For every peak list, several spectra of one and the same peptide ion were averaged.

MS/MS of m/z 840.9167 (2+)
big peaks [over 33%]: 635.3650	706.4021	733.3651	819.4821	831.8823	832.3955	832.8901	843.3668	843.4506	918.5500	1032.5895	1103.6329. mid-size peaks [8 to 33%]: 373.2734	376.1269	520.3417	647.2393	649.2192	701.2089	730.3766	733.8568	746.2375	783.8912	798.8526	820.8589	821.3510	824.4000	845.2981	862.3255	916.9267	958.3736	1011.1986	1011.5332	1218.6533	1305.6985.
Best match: NTC[Carbamidomethyl]SDANVLADFLLK
Confidence: 99%
Modified residues: carbamidomethylation on C3
Intensity explained: 75%
Order not shown by the fragments: L13-K15
Fragment annotation:
373.2734,y3
520.3417,y4
635.3650,y5
706.4021,y6
819.4821,y7
918.5500,y8
1032.5895,y9
1103.6329,y10
1218.6533,y11
1305.6985,y12
733.3651,y13^2
783.8912,y14^2
376.1269,b3
649.2192,b6
862.3255,b8
746.2375,b7-NH3
845.2981,b8-NH3
958.3736,b9-NH3
831.8823,precursor-H2O^2
832.3955,precursor-NH3^2
733.8568,y13^2 iso1
832.8901,precursor-NH3^2 iso1

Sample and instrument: The sample analysed here came from Zea mays. Fragmentation was carried out by CID.